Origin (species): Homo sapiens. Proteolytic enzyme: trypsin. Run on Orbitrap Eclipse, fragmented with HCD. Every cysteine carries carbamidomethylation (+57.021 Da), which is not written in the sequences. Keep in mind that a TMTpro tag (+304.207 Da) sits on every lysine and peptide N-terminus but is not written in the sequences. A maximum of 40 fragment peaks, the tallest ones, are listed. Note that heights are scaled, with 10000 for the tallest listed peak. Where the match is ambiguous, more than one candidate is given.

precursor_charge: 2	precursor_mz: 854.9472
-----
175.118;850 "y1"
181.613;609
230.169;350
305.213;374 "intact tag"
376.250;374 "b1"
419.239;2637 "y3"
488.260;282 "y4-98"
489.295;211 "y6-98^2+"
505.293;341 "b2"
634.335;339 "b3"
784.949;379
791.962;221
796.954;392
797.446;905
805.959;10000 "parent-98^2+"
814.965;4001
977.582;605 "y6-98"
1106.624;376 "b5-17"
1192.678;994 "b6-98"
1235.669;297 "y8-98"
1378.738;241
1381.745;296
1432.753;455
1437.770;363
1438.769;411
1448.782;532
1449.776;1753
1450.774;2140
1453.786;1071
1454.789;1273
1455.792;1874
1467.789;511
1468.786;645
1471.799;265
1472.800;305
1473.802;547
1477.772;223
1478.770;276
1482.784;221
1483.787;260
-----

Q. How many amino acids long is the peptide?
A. 9 residues.

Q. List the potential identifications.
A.
* AEEGKS[Phospho]PFR [very high]

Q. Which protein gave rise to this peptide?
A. Zinc finger protein 609 (ZNF609, O15014), residues 753 to 761.

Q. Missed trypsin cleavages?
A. 1 altogether: after K5.